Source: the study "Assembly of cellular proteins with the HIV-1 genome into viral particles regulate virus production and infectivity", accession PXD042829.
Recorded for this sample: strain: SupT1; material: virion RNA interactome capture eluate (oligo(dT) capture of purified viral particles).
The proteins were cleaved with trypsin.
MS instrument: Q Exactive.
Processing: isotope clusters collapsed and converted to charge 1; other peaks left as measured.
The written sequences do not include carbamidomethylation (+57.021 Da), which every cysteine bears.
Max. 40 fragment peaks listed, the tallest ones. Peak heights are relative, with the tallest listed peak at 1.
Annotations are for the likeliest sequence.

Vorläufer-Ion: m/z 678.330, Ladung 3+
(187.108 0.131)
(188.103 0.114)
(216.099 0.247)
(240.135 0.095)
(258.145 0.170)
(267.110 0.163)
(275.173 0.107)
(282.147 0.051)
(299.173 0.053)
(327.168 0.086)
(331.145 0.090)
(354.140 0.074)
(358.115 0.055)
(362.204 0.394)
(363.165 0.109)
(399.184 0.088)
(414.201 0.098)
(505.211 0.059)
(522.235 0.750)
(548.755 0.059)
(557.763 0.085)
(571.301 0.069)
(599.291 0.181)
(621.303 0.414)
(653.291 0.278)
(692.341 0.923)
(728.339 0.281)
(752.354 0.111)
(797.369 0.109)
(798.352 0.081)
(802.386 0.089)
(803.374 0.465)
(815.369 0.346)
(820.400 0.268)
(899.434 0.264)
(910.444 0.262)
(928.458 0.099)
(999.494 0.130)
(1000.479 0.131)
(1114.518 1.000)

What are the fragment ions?
188.103: a2
216.099: b2
258.145: y2-NH3
267.110: HE internal
275.173: y2
299.173: VQA internal
331.145: AVC internal
354.140: HES internal
362.204: y3
363.165: b3
399.184: b7-H2O++
414.201: ADVQ internal
505.211: y4-NH3
522.235: y4
548.755: b10-H2O++
557.763: b10++
571.301: a5
599.291: b5
621.303: y5
692.341: y6
728.339: b6
802.386: y7-H2O
803.374: y7-NH3
815.369: b7
820.400: y7
910.444: b8-H2O
928.458: b8
999.494: b9
1114.518: b10

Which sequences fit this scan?
NTFVHESLADVQAVCSQK
How sure: 99%
Alternatives: none close

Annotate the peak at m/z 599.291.
m/z: 599.291 | Ion: b5 | Description: the first 5 residues (NTFVH), charge 1+

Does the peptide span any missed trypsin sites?
No site was missed.